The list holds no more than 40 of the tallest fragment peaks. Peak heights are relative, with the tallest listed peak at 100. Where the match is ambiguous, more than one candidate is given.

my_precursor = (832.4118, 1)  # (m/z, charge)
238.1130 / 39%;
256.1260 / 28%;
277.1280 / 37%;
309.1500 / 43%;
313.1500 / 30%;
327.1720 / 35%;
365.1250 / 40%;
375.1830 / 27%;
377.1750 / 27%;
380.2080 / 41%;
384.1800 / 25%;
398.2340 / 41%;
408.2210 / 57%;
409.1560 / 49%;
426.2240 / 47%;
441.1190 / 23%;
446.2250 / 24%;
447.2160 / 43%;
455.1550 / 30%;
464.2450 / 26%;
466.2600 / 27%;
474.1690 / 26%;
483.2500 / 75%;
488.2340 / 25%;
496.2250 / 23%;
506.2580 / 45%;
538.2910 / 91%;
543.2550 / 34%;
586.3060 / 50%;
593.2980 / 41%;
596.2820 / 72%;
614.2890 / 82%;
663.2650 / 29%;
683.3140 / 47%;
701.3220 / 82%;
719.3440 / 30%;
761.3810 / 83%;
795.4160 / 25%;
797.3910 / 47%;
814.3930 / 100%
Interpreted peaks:
238.1130	internal-PAS-H2O
256.1260	internal-PAS
309.1500	b4-H2O
398.2340	a5
408.2210	b5-H2O
426.2240	b5
483.2500	b6
506.2580	y5
543.2550	internal-PASVGM
593.2980	y6
596.2820	b7-H2O
614.2890	b7
683.3140	b8-H2O
701.3220	b8
761.3810	y8
814.3930	precursor-H2O
Best candidate: APASVGMSL
Match confidence: 0.99
Mods: none; Calculated monoisotopic mass: 831.4160 Da; Precursor mass error: -13.8 ppm; Intensity explained: 52%; Backbone bonds with an ion: 7 of 8; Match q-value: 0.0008; Protein match: Putative homeobox protein Meis3-like 1 (MEIS3P1, A6NDR6); Species: Homo sapiens; Measured neutral mass: 831.405 Da; Order not shown by the fragments: P2-A3

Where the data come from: In terms of species, the sample is from Homo sapiens. The study maps the HLA class I immunopeptidome of mesothelioma to find candidate vaccine antigens such as cancer-testis antigens, endogenous retrovirus peptides and modified peptides. This deposit holds four pleural effusion cell samples, one per patient with epithelioid mesothelioma, each analysed once; there is no control group. Conditions of this sample: material: pleural effusion cells; clinical group: epithelioid malignant pleural mesothelioma; extract: HLA class I peptides (W6/32 immunoprecipitation). The peptides under study were measured in the absence of a protease digestion step. MS instrument: Bruker Daltonics timsTOF series.